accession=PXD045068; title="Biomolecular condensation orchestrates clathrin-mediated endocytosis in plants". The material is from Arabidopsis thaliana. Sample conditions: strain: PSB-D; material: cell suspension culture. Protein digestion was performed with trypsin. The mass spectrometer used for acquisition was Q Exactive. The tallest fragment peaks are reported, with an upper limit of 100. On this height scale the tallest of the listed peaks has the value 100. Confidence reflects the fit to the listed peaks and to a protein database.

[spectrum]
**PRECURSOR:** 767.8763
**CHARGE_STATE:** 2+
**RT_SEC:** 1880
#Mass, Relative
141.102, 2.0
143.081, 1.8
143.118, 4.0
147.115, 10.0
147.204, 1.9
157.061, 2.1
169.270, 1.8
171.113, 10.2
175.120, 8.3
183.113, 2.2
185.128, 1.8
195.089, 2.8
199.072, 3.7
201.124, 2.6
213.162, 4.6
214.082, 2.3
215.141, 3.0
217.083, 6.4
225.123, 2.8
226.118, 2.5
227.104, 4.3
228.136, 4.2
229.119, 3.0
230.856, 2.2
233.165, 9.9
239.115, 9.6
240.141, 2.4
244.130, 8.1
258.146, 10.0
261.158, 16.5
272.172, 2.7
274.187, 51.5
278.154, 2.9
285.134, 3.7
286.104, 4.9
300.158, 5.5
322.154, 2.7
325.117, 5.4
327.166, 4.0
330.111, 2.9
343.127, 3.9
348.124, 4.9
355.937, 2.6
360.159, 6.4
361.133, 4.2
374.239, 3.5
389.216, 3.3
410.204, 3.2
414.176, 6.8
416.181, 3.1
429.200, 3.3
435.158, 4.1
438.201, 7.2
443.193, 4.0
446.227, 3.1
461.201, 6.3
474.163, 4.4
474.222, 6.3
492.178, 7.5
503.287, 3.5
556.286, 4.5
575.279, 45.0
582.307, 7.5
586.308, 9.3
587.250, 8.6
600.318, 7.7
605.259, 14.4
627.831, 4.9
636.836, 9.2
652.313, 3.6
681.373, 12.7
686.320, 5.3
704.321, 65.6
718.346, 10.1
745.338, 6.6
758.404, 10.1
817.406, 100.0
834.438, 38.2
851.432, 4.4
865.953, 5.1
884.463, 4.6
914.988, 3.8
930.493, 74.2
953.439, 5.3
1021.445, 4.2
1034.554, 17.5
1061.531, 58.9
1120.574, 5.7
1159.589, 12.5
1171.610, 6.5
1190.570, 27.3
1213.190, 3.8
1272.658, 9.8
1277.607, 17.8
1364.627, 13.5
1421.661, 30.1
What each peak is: 175.12 [y1 +R]; 274.19 [y2 +V]; 389.22 [y3 +D]; 575.28 [y5 +GE]; 704.32 [y6 +E]; 817.41 [y7 +I]; 930.49 [y8 +L]; 1061.53 [y9 +M]; 1190.57 [y10 +E]; 1277.61 [y11 +S]; 1364.63 [y12 +S]; 1421.66 [y13 +G]; 171.11 [b2 +IG]; 258.15 [b3 +S]; 474.22 [b5 +SE]; 605.26 [b6 +M]; 718.35 [b7 +L]; 686.32 [y6-H2O]; 327.17 [b4-H2O]; 587.25 [b6-H2O]; 143.12 [a2]; 446.23 [a5]; 199.07 [internal SE-H2O]; 217.08 [internal SE]; 300.16 [internal IEG]; 330.11 [internal SEM-H2O]; 348.12 [internal SEM]; 361.13 [internal GSSE]; 429.20 [internal IEGE]; 435.16 [internal SSEM]
Candidate: IGSSEMLIEGEDVR (0.99)
Mass error: +2.3 ppm
Matched intensity: 61%
Cleavages seen: 12 of 13
Neutral mass: 1533.738 Da
Residues whose order the peaks leave open: G10-E11
Further peaks fit a co-eluting peptide: FITHTVPFSEINK (2+, m/z 766.91): 147.12 [y1]; 261.16 [b2]; 374.24 [y3]; 503.29 [y4]; 600.32 [b5]; 834.44 [y7]; 1034.55 [y9]; 1171.61 [y10]; 1272.66 [b11]